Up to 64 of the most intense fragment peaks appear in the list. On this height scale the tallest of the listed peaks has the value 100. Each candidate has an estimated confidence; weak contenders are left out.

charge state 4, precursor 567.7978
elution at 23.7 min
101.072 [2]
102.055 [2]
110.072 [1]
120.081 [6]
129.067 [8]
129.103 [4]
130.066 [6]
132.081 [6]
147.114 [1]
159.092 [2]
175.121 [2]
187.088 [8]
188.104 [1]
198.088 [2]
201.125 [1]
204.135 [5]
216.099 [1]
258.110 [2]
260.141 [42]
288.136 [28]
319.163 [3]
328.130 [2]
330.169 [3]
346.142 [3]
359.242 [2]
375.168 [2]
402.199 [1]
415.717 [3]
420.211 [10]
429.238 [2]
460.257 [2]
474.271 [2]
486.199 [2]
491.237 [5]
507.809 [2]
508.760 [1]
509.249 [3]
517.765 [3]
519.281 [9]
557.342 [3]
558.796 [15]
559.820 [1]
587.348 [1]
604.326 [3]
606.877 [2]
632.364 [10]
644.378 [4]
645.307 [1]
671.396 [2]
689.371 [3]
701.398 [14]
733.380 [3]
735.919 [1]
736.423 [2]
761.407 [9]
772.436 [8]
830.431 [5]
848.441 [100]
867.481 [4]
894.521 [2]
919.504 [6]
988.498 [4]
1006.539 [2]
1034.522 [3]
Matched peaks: 102.055 [immonium E] | 110.072 [immonium H] | 120.081 [immonium F] | 129.103 [y1-18] | 130.066 [y2-17^2+] | 147.114 [y1] | 491.237 [b4] | 604.326 [b5] | 689.371 [y11^2+] | 733.380 [b6] | 867.481 [y7] | 988.498 [b9]
Call: RYNGIEASPLYHPPLHFEK - 0.90
PTMs: none
Monoisotopic mass: 2267.1487 Da
Mass error: +5.9 ppm
Matched intensity: 11%
Bond coverage: 7 of 18
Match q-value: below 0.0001
From protein: Glycosyl transferase, family 1 (DEACI_0195, A0A8S0W677)
Precursor neutral mass: 2267.162 Da
Order taken from the database: R1-G4, A7-S8, L10-H12, P13-E18
Likely also present: TWSELVTDGK [z=2] - 204.135 [y2] | 288.136 [b2] | 319.163 [y3] | 375.168 [b3] | 420.211 [y4] | 519.281 [y5] | 632.364 [y6] | 761.407 [y7] | 848.441 [y8] | 1034.522 [y9]

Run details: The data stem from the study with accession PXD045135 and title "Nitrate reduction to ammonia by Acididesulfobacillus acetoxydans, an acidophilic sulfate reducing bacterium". Taxonomy: Acididesulfobacillus acetoxydans. Protease: trypsin. The measurements used Orbitrap Exploris 480 as the mass spectrometer and HCD for fragmentation.